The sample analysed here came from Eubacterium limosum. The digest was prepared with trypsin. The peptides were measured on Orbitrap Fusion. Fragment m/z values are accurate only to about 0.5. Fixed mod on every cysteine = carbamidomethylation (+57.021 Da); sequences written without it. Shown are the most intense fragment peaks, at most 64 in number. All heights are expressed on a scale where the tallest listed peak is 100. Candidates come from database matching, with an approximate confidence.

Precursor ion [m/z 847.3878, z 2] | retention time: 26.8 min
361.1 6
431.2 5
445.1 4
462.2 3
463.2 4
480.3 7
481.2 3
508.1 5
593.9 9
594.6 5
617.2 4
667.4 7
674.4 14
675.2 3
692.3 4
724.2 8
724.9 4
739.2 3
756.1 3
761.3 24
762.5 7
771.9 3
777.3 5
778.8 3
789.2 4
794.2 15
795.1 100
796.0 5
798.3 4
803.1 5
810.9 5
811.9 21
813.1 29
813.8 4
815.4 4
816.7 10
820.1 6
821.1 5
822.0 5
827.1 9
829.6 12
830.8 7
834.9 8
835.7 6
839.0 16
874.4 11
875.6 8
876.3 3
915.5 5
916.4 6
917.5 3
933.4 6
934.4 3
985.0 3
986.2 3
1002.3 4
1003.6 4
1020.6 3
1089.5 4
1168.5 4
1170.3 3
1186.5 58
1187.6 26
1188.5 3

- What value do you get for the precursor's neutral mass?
  1692.761 Da, found by subtracting 1.00728 from the m/z and multiplying the difference by 2.

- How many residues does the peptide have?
  15 residues long.

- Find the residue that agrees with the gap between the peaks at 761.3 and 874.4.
  A residue mass of 113.1, that of leucine or isoleucine (L/I), matches the observed gap of 113.1.

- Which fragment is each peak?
  431.2 = y_3 +QQR, 617.2 = y_5 +GE, 674.4 = y_6 +G, 761.3 = y_7 +S, 874.4 = y_8 +L, 1089.5 = y_10 +SQ, 1186.5 = y_11 +P, 593.9 = y_11^2+, 724.2 = y_13^2+ +NF, 361.1 = b_3 +MDN, 508.1 = b_4 +F, 692.3 = b_6 +PS, 933.4 = b_8 +QL, 1168.5 = y_11-H2O, 916.4 = b_8-NH3, 762.5 = y_7 13C, 875.6 = y_8 13C, 917.5 = b_8-NH3 13C, 934.4 = b_8 13C, 1187.6 = y_11 13C

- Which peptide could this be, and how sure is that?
  MDNFPSQLSGGEQQR
Estimated confidence: 99%

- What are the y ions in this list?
  y3, y5, y6, y7, y8, y10, y11 and y13.

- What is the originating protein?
  ABC transporter ATP-binding protein (PTZ04_02655, A0ABT5UJQ7), residues 133 to 147; number of other genes with the same peptide: 2.

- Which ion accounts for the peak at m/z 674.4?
  The m/z 674.4 peak is y_6, meaning the last 6 residues (GGEQQR), charge 1+.

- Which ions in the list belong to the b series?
  b3, b4, b6 and b8.